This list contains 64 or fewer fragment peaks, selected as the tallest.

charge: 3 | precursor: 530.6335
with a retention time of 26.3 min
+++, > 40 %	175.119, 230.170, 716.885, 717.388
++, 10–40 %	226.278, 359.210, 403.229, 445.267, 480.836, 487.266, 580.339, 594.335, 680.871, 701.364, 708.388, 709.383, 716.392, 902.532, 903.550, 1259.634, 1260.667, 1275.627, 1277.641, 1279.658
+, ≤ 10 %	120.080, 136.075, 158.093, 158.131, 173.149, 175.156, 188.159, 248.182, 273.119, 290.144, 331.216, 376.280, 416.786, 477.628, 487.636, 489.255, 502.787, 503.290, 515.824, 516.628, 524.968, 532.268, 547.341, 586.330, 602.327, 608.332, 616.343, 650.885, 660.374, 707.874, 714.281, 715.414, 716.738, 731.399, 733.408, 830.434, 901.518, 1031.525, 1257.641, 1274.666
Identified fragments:
mz,ion
175.12,y1 +R
290.14,y2 +D
403.23,y3 +L
532.27,y4 +E
445.27,y5^2 +K[+229.1629]
502.79,y6^2 +D
616.34,y8^2 +QV
359.21,b1 +[+229.1629]-E
487.27,b2 +Q
586.33,b3 +V
701.36,b4 +D
594.34,b6^2 +K[+229.1629]E
650.89,b7^2 +L
708.39,b8^2 +D
158.09,y1-NH3
273.12,y2-NH3
331.22,a1
715.41,int. DK[+229.1629]EL
230.17,cleaved tag
Proposed peptide: [+229.1629]-EQVDK[+229.1629]ELDR
Assignment confidence: 99%
Mods: a TMT 6/10/11-plex tag on the N-terminus and a TMT 6/10/11-plex tag on K5 | Monoisotopic mass: 1588.8826 Da | Intensity explained: 48% | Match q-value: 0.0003 | Protein's organism: Homo sapiens | Order not shown by the fragments: none

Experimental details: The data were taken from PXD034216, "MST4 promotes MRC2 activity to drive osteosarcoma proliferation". Origin (species): Homo sapiens. Sample conditions: strain: SaOS-2; material: osteosarcoma cells; tmt mix: MST4 overexpression and empty vector control, three replicates each. Protein digestion was performed with trypsin. The mass spectrometer used was Orbitrap Fusion, with HCD as the fragmentation method.